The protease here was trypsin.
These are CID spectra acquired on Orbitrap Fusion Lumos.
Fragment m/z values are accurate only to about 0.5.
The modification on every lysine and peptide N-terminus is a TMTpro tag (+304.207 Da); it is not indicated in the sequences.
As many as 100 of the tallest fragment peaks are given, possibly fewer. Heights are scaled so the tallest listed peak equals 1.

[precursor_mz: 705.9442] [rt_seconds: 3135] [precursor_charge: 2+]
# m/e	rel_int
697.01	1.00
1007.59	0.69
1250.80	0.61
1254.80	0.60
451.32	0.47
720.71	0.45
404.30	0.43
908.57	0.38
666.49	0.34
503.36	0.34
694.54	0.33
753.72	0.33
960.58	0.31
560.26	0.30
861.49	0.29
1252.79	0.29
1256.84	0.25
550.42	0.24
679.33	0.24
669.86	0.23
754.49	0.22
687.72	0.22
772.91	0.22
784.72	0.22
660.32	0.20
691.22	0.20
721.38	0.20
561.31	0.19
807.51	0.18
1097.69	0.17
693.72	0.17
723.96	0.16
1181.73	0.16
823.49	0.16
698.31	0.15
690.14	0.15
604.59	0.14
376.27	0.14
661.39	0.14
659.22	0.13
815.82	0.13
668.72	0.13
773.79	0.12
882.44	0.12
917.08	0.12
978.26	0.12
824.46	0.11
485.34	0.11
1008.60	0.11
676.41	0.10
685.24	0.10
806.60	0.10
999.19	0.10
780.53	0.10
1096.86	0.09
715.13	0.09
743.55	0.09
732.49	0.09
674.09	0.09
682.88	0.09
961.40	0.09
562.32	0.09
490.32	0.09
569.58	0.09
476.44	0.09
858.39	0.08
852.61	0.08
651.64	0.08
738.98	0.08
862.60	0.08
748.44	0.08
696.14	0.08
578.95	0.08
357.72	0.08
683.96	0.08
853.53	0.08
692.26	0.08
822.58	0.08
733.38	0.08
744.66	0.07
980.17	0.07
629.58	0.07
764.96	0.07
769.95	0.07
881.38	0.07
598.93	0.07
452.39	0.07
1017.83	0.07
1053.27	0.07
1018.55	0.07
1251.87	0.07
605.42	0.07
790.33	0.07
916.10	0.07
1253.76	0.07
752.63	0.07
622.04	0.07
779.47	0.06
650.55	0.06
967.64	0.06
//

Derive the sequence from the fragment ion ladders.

From precursor m/z 705.9442 and charge 2+, the neutral mass comes to 1409.874 Da.

The y ladder begins at 19.018 (water plus a proton) and is read from the C-terminus:
y1 451.32: +432.30 = K(+304.21)
y2 550.42: +99.10 = V
y3 679.33: +128.91 = E
y4 807.51: +128.18 = Q
y5 908.57: +101.06 = T
y6 1007.59: +99.02 = V
Whole peptide (MH+) minus the last y ion: 403.29 = V with the terminal +304.21

b series, N-terminal end first, starting from the mass of a proton (1.007):
b1 404.30: +403.29 = V with the terminal +304.21
b2 503.36: +99.06 = V
b4 732.49: +229.13 = a gap, perhaps D + N, or Q + T
b5 861.49: +129.00 = E
b6 960.58: +99.09 = V
What remains between the final b ion and the whole peptide (MH+, less water)? 432.29 = K(+304.21)

The matching sequence is VVTQEVK, which has a calculated mass of 1409.874 Da.

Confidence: secure
Peaks accounted for:
ion	m/z
a1+	376.27
b1+	404.30
y1+	451.32
y1+ iso1	452.39
b2-H2O+	485.34
b2+	503.36
y2+	550.42
y3+	679.33
precursor-H2O++	697.01
b4+	732.49
y4+	807.51
b5+	861.49
b5+ iso1	862.60
y5+	908.57
b6+	960.58
b6+ iso1	961.40
y6+	1007.59
y6+ iso1	1008.60